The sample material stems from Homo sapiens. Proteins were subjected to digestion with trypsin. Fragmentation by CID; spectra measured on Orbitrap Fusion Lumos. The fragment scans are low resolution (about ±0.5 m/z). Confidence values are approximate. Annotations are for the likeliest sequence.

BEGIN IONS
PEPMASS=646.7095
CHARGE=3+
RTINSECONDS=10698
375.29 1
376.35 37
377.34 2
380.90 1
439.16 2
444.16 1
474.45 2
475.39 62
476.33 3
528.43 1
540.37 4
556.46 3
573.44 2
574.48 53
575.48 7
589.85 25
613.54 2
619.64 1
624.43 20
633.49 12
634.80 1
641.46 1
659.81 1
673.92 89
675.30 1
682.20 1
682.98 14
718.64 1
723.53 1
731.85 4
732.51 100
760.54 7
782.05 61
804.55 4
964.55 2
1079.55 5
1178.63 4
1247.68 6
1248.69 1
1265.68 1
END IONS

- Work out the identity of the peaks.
  376.35  y1+
475.39  y2+
574.48  y3+
760.54  y5+
641.46  b4+
804.55  b5+
964.55  b6+
1079.55  b7+
540.37  b7++
1178.63  b8+
589.85  b8++
1265.68  b9+
633.49  b9++
682.98  b10++
732.51  b11++
782.05  b12++
556.46  y3-H2O+
1247.68  b9-H2O+
673.92  b10-H2O++
624.43  b4-NH3+ or b9-H2O++
377.34  y1+ iso1
476.33  y2+ iso1
575.48  y3+ iso1

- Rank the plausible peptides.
  [+229.1629]-LQGLYC[+57.0215]DVSVVVK[+229.1629]
Probability: 0.99

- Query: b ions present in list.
  b4, b5, b6, b7, b8, b9, b10, b11 and b12.

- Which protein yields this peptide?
  Nucleus accumbens-associated protein 1 (NACC1, Q96RE7), residues 25 to 37.

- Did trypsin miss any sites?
  Zero.

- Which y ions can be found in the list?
  y1, y2, y3 and y5.